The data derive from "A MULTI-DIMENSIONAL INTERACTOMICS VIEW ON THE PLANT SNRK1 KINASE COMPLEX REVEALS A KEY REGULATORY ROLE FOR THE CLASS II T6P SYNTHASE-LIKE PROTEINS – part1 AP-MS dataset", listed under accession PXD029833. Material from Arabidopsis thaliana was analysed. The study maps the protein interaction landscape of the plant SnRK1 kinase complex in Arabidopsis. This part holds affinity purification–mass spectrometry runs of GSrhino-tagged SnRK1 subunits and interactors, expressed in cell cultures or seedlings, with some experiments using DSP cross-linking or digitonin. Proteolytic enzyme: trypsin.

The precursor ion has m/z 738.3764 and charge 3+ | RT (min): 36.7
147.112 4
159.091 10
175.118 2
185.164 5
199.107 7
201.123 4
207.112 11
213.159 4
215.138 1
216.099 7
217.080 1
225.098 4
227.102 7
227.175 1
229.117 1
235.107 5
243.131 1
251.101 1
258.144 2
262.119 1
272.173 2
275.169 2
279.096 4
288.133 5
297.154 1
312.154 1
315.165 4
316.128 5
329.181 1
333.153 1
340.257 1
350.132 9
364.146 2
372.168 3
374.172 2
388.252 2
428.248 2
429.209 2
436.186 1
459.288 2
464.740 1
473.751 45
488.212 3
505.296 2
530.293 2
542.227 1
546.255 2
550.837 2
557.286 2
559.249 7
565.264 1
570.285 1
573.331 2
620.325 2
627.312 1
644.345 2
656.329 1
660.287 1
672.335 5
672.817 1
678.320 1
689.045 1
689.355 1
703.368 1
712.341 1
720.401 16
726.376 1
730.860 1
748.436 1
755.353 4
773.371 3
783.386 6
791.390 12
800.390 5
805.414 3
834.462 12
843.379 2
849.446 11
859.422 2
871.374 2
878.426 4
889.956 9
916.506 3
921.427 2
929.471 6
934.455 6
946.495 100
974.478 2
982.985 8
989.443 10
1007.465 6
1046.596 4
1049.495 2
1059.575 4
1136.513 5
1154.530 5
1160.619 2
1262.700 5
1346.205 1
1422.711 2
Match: AYDLTNLSEFLPEFNALQK
Confidence: 99%
PTMs: none
Calculated monoisotopic mass: 2212.1052 Da
Error: +1.0 ppm
Share of listed intensity explained: 69%
Measured neutral mass: 2212.107 Da
Order not fixed by the main ion series: A1-Y2, L4-L7
Annotated peaks: 147.112: y1, 199.107: int(PE-CO), 201.123: int(LS), 207.112: a2, 215.138: int(LT), 216.099: int(TN), 217.080: int(SE), 227.102: int(PE), 229.117: int(DL), 235.107: b2, 251.101: int(YD-CO), 258.144: y2-NH3, 262.119: int(FN), 275.169: y2, 279.096: int(YD), 297.154: int(NLS-H2O), 315.165: int(NLS), 329.181: int(LTN), 333.153: int(FNA), 350.132: b3, 364.146: int(SEF), 374.172: int(PEF), 388.252: y3, 459.288: y4, 464.740: y8-H2O(2+), 473.751: y8(2+), 488.212: int(PEFN), 530.293: y9(2+), 546.255: b5-H2O, 559.249: int(PEFNA), 573.331: y5, 660.287: b6-H2O, 672.335: int(PEFNAL), 703.368: y6-NH3, 720.401: y6, 773.371: b7-H2O, 791.390: b7, 849.446: y7, 878.426: b8, 929.471: y8-NH3, 946.495: y8, 989.443: b9-H2O, 1007.465: b9, 1059.575: y9, 1136.513: b10-H2O, 1154.530: b10, 1422.711: y12